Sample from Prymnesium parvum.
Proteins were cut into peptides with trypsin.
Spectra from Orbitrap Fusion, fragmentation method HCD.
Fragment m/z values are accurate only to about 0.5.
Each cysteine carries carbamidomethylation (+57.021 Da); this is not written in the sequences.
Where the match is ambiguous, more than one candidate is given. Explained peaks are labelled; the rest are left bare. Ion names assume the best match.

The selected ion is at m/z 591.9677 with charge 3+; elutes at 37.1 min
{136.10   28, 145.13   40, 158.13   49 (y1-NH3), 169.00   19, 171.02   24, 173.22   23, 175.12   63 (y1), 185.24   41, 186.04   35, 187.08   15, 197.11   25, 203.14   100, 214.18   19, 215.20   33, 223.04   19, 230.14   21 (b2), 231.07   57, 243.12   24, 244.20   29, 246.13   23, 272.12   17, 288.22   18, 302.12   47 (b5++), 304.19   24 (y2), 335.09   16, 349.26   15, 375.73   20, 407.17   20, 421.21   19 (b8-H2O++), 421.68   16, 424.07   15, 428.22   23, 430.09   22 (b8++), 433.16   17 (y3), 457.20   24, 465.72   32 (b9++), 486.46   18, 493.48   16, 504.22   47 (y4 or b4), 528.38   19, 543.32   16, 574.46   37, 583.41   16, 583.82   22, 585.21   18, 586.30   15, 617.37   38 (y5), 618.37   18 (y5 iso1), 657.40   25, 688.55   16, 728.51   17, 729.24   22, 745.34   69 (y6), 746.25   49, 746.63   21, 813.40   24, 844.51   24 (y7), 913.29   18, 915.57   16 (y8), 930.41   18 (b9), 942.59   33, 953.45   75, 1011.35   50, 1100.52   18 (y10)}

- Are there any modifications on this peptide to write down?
  Negative.

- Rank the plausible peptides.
  QTHHVAGQAVQLAEER 0.99

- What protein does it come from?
  Arginosuccinase (AB1Y20_010245, A0AB34K6M7), residues 382 to 397.

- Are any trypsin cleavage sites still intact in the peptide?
  It has none.

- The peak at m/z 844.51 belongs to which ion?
  The m/z 844.51 peak is y7, meaning the last 7 residues (VQLAEER), charge 1+.

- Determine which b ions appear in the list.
  b2, b5, b8 and b9.